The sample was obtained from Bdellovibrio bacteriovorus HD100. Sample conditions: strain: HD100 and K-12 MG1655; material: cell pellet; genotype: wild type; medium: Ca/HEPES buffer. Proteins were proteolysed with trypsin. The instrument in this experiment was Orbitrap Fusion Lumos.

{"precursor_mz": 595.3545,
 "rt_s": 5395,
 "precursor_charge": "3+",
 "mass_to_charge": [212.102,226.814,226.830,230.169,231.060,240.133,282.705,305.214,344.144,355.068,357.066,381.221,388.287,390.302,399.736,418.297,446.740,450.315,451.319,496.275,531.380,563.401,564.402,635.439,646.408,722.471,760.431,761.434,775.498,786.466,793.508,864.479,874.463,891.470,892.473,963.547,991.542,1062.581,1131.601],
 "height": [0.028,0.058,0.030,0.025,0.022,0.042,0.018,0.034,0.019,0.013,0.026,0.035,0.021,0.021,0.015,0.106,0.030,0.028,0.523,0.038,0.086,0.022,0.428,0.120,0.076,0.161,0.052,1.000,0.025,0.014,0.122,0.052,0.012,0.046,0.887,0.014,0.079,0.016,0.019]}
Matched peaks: y1 (451.319), y2 (564.402), y2++ (282.705), y3 (635.439), y4 (722.471), y5 (793.508), b1 (418.297), b2 (531.380), b3 (646.408), b4 (761.434), b5 (892.473), b6 (991.542), b7 (1062.581), y5-H2O (775.498), b5-H2O (874.463), b8-H2O (1131.601), a1 (390.302), a5 (864.479), a6 (963.547), int(DD) (231.060), int(IDD) (344.144), cleaved tag (305.214)
Call: (+304.21)-LIDDMVASALK(+304.21)
Conf.: 99%
Other contenders: n/a
Molecular formula: C67[13C]14H140N14[15N]4O23S
Calculated monoisotopic mass: 1783.0411 Da
Error: +0.3 ppm
Backbone bonds with an ion: 10 of 10
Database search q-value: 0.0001
Species: Bdellovibrio bacteriovorus
Observed mass: 1783.042 Da
Order not shown by the fragments: none